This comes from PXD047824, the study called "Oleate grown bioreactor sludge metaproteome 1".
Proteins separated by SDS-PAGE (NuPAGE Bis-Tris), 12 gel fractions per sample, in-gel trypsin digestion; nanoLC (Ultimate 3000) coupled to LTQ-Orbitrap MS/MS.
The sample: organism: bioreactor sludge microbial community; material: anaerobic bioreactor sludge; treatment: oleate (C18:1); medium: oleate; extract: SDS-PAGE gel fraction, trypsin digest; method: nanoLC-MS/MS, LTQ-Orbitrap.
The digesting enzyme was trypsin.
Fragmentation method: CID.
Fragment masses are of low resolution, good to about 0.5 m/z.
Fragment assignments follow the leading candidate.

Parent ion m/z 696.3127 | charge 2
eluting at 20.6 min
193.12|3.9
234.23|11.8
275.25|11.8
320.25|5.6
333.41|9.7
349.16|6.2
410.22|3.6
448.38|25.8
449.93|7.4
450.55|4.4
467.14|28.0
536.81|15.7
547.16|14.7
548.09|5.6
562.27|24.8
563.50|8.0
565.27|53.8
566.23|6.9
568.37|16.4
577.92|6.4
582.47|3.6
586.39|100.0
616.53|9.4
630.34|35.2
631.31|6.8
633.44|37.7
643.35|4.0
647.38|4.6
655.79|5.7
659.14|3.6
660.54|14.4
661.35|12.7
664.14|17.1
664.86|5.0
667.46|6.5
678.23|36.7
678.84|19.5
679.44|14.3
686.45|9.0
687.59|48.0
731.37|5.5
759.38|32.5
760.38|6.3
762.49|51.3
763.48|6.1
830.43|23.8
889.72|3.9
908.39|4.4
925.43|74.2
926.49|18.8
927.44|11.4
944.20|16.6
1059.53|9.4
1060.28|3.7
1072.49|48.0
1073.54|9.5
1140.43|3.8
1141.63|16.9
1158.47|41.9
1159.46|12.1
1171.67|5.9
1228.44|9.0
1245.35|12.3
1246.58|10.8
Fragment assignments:
mz,ion
234.23,y2
333.41,y3
448.38,y4
562.27,y5
633.44,y6
762.49,y7
925.43,y8
1072.49,y9
536.81,y9^2+
1171.67,y10
586.39,y10^2+
320.25,b3
467.14,b4
630.34,b5
759.38,b6
830.43,b7
944.20,b8
1059.53,b9
1158.47,b10
1245.35,b11
908.39,y8-NH3
1140.43,b10-H2O
1141.63,b10-NH3
1228.44,b11-NH3
193.12,a2
731.37,a6
687.59,precursor-H2O^2+
631.31,b5 isotope
760.38,b6 isotope
763.48,y7 isotope
1073.54,y9 isotope
1159.46,b10 isotope
Top candidate: GYVM[Oxidation]YEANDVSK
Estimated confidence: very strong
Runners-up: none close
Modifications: oxidation on M4
Monoisotopic mass: 1390.6075 Da
Error: +2.4 ppm
Share of listed intensity explained: 67%
Cleavages seen: 10 of 11
Neutral mass: 1390.611 Da
Cleavage: one end was not made by the enzyme
Order not fixed by the main ion series: G1-Y2